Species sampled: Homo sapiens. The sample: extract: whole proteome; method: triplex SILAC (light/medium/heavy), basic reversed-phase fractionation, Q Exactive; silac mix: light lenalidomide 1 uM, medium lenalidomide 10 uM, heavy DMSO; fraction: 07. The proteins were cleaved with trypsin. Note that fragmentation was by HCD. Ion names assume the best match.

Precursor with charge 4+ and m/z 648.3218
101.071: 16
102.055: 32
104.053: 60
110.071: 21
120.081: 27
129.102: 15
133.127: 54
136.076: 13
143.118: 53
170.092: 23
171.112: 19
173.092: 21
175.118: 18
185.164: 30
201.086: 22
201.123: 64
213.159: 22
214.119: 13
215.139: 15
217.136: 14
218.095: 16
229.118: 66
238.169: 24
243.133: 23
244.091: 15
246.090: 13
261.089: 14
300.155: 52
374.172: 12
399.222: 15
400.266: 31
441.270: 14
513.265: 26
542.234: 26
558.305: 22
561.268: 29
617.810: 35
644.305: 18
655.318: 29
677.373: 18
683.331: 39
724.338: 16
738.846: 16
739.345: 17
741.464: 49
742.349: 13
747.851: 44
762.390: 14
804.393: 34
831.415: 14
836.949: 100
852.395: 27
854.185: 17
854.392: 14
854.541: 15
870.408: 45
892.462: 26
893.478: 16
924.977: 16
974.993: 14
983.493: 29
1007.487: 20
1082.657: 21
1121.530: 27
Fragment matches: 175.118 is y1, 400.266 is y3, 677.373 is y5, 892.462 is y7, 1007.487 is y8, 1121.530 is y9, 561.268 is y9^2, 617.810 is y10^2, 683.331 is y11^2, 747.851 is y12^2, 804.393 is y13^2, 542.234 is b5, 655.318 is b6, 742.349 is b7, 870.408 is b8, 983.493 is b9, 738.846 is y12-18^2, 739.345 is y12-17^2, 724.338 is b7-18, 852.395 is b8-18, 374.172 is internal LEM, 101.071 is Q immonium, 102.055 is E immonium, 104.053 is M immonium, 110.071 is H immonium, 120.081 is F immonium, 136.076 is Y immonium
Interpretation: GHFAELSQLLEMLNDSQYNPKR
Est. probability: 0.99
Lower-ranked matches: none found
Modifications: none | Precursor error: -2.5 ppm | Intensity explained: 43% | Backbone bonds with an ion: 14 of 21 | Protein match: ATP-dependent RNA helicase DDX24 (DDX24, Q9GZR7) | Residues: 480-501 | Organism: Homo sapiens | Precursor neutral mass: 2589.258 Da